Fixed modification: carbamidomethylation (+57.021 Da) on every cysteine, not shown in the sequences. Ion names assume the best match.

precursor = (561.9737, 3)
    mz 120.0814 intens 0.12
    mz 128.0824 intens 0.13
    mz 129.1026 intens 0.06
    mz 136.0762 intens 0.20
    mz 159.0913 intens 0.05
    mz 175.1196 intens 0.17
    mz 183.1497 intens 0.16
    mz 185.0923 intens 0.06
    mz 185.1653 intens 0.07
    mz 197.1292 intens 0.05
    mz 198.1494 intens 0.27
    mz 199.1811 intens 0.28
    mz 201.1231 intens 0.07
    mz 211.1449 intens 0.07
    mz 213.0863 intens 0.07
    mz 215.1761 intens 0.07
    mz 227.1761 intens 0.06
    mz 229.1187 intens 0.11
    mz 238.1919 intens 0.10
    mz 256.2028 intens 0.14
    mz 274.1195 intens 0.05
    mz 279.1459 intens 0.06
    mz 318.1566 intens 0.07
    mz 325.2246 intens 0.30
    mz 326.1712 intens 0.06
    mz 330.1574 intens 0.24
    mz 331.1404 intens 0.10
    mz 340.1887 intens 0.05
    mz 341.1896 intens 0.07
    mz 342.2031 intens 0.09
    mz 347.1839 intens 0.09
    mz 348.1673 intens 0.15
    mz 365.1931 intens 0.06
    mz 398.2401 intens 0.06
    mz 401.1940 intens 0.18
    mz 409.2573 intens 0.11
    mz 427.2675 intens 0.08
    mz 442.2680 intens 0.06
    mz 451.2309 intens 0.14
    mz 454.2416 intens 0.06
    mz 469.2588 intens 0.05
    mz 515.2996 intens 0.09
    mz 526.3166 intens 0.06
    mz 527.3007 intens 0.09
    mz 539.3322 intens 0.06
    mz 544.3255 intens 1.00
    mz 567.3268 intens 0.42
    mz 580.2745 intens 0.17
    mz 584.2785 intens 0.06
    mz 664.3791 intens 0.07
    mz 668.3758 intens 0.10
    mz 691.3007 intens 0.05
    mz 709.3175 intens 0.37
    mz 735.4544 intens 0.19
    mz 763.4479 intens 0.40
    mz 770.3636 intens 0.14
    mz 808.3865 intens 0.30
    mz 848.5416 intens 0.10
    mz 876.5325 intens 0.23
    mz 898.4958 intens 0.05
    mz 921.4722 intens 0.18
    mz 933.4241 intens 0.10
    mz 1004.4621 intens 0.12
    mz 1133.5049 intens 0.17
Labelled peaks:
175.1196,y1 +R
451.2309,y3 +FE
580.2745,y4 +E
709.3175,y5 +E
808.3865,y6 +V
921.4722,y7 +L
454.2416,b4
567.3268,b5 +L
664.3791,b6 +P
763.4479,b7 +V
876.5325,b8 +L
691.3007,y5-18
365.1931,b3-18
539.3322,a5
735.4544,a7
848.5416,a8
342.2031,internal LVE
120.0814,imm. F
Rank 1: RPEALPVLVEEFER
Match probability: 0.99
Mods: none
Precursor error: +0.1 ppm
Explained intensity: 35%
Bond coverage: 9 of 13
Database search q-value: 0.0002
Organism: Streptomyces rimosus
Neutral mass: 1682.899 Da

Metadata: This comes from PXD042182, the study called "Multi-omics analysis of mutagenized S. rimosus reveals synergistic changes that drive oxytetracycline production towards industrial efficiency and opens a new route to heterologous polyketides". The sample under study is from Streptomyces rimosus subsp. rimosus. Sample conditions: material: cells. The digesting enzyme was trypsin. Instrument: Q Exactive HF. The peak lists were processed by MaxQuant, which moves fragments of known charge to their 1+ m/z.